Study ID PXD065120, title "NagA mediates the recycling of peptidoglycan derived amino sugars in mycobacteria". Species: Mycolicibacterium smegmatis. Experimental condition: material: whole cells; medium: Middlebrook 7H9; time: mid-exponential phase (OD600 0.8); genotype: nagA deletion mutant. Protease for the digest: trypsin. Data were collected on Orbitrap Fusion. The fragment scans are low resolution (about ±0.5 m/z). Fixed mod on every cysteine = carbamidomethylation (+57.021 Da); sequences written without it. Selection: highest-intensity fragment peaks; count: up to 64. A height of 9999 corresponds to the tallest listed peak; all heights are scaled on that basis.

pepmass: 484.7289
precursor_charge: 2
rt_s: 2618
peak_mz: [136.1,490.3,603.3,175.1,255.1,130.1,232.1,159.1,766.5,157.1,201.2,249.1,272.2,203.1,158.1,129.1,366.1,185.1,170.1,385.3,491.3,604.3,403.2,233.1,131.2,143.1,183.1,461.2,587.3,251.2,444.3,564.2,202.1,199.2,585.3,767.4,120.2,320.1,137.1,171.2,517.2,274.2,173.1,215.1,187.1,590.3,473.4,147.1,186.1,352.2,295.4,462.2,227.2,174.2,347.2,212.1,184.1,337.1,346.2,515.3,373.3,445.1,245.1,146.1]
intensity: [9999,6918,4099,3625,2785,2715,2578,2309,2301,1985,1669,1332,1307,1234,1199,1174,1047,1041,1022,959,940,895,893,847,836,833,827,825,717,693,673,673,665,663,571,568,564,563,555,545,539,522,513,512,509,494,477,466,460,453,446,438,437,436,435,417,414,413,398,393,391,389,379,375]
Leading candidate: SDYLSMPR
Estimated confidence: 0.99
Backbone bonds with an ion: 5 of 7
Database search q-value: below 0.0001
Source protein: Uncharacterized protein (MSMEI_1229, I7F7Z3)
Location: 350-357
Organism: Mycolicibacterium smegmatis
Fragment annotation:
- 272.2: y2 +PR
- 403.2: y3 +M
- 490.3: y4 +S
- 603.3: y5 +L
- 766.5: y6 +Y
- 203.1: b2 +SD
- 366.1: b3 +Y
- 157.1: y1-H2O
- 255.1: y2-NH3
- 385.3: y3-H2O
- 585.3: y5-H2O
- 185.1: b2-H2O
- 461.2: b4-H2O
- 175.1: y1 or a2
- 136.1: Imm-Y
- 491.3: y4 iso1
- 604.3: y5 iso1
- 767.4: y6 iso1